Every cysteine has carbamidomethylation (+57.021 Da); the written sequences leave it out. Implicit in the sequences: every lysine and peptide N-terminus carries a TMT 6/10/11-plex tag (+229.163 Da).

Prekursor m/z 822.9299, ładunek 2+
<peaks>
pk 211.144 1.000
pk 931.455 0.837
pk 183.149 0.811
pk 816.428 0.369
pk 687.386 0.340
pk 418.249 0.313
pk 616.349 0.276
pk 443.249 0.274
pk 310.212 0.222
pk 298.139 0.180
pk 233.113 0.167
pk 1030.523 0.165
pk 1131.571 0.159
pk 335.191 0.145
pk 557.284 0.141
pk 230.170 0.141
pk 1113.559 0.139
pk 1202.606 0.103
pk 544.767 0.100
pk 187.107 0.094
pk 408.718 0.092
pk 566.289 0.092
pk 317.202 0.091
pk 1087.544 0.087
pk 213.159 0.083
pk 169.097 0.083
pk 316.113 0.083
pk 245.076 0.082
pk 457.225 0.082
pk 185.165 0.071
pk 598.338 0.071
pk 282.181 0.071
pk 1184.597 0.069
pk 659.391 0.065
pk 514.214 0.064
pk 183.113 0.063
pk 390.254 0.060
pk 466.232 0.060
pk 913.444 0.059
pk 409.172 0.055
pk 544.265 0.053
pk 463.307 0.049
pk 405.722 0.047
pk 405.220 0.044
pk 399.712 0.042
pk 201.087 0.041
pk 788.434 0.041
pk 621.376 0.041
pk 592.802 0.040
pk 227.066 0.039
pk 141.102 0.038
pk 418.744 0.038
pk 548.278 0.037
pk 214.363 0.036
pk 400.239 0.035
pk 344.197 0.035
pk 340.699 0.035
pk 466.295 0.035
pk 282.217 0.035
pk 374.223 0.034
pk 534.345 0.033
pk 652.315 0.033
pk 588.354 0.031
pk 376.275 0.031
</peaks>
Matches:
#1 STPTAEDVTAPLVD, probability 99%
Modified residues: only the fixed ones
Calculated mass: 1643.8457 Da
Taxon: Homo sapiens
Peak annotations:
141.102  internal-AP-CO
169.097  internal-AP
183.149  internal-PL-CO
185.165  internal-LV-CO
201.087  internal-AE
211.144  internal-PL
213.159  internal-LV
227.066  internal-ED-H2O
230.170  tag ion
233.113  y2
245.076  internal-ED
282.181  internal-APL
310.212  internal-PLV
316.113  internal-AED
317.202  b1
390.254  a2
400.239  b2-H2O
418.249  b2
443.249  y4
514.214  internal-PTAED
588.354  a4
598.338  b4-H2O
616.349  b4
659.391  a5
687.386  b5
788.434  a6
816.428  b6
913.444  b7-H2O
931.455  b7
1030.523  b8
1113.559  b9-H2O
1131.571  b9
1184.597  b10-H2O
1202.606  b10

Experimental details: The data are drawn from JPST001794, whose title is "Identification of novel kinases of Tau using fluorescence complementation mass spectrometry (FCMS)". The sample was taken from Homo sapiens. The sample: treatment: in vitro phosphorylation by ZAP70. Proteins were digested with trypsin.